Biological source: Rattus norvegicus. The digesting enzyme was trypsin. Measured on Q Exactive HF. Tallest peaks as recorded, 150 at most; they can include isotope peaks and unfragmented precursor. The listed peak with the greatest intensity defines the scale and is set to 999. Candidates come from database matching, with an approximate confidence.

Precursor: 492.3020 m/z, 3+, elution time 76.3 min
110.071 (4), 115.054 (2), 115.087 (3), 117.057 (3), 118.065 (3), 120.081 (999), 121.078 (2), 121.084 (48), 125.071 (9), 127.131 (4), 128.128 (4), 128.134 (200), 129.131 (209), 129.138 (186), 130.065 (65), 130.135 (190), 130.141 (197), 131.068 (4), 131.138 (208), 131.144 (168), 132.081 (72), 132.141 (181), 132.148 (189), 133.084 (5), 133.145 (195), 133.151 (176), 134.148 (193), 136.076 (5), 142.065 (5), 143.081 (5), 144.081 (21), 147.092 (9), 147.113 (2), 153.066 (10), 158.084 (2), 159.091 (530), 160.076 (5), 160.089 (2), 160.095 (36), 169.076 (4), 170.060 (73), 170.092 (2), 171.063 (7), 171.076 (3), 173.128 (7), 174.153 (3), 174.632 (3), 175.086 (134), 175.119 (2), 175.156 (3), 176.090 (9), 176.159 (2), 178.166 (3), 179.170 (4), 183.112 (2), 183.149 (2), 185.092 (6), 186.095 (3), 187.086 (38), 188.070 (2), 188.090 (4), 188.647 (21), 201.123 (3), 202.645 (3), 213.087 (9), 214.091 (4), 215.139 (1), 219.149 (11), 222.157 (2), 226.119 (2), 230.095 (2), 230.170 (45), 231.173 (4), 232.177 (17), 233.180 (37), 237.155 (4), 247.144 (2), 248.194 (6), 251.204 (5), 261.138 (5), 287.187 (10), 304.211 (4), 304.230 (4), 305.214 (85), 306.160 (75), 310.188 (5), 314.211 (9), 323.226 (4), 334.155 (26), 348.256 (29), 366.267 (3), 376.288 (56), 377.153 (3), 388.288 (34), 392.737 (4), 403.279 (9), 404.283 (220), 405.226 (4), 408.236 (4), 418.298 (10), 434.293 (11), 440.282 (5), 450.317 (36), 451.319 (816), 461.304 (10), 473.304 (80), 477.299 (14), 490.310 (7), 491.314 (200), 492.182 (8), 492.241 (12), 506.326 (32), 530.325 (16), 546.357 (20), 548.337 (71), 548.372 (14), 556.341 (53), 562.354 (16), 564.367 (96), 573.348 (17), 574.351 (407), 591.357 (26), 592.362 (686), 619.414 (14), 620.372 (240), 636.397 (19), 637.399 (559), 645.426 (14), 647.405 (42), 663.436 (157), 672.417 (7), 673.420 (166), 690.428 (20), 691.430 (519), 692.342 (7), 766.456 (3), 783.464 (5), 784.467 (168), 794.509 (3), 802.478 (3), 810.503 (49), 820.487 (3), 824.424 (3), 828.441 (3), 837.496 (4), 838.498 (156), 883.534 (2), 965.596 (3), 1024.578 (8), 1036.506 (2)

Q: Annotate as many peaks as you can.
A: 451.319 y1 +K(tmtpro), 637.399 y2 +W, 784.467 y3 +F, 392.737 y3(2+), 883.534 y4 +V, 404.283 b1 +(tmtpro)-V, 592.362 b3 +ST, 691.430 b4 +V, 838.498 b5 +F, 1024.578 b6 +W, 434.293 y1-NH3, 620.372 y2-NH3, 766.456 y3-H2O, 473.304 b2-H2O, 574.351 b3-H2O, 673.420 b4-H2O, 820.487 b5-H2O, 376.288 a1, 564.367 a3, 663.436 a4, 810.503 a5, 173.128 int TV-CO, 183.112 int TV-H2O, 201.123 int TV, 219.149 int VF-CO, 247.144 int VF, 306.160 int FW-CO, 334.155 int FW, 120.081 immonium F, 159.091 immonium W, 305.214 cleaved tag, 127.131 tag reporter, 128.128 tag reporter, 128.134 tag reporter, 129.131 tag reporter, 129.138 tag reporter, 130.135 tag reporter, 130.141 tag reporter, 131.138 tag reporter, 131.144 tag reporter, 132.141 tag reporter, 132.148 tag reporter, 133.145 tag reporter, 133.151 tag reporter, 134.148 tag reporter, 121.084 immonium F isotope, 160.095 immonium W isotope

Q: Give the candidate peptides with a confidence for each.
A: (tmtpro)-VSTVFWK(tmtpro)
Match confidence: 99%

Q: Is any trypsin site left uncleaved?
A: No missed sites.